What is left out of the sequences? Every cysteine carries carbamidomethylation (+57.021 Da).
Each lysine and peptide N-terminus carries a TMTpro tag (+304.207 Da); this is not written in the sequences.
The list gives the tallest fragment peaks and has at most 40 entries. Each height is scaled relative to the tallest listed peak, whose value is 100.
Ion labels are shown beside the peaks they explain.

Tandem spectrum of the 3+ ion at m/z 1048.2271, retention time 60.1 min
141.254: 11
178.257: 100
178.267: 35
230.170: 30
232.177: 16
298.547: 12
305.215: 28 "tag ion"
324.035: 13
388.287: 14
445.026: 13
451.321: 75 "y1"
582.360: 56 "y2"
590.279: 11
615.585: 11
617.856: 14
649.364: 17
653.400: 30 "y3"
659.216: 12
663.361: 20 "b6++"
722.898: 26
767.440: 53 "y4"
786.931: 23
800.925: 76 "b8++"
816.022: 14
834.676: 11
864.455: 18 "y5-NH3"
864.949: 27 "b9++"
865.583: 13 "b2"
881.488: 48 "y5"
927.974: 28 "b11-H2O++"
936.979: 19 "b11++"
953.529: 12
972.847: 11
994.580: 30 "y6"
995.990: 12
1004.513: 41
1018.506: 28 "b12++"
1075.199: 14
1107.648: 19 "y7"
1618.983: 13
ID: QKENGCFQQSGYLLNNAMK
Est. probability: 99%
Other possibilities: nothing close
Modifications: only the fixed ones
Theoretical neutral mass: 3141.6521 Da
Error: +2.3 ppm
Explained intensity: 54%
Backbone bonds with an ion: 12 of 18
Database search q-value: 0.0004
From protein: Pregnancy zone protein (Pzp, Q61838)
Location: 1087-1105
Precursor neutral mass: 3141.659 Da
Order not fixed by the main ion series: Q1-K2, E3-C6, F7-Q8, S10-G11

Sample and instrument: The sample material stems from Mus musculus. Proteolytic enzyme: trypsin. Fragmentation: HCD; instrument: Orbitrap Fusion Lumos.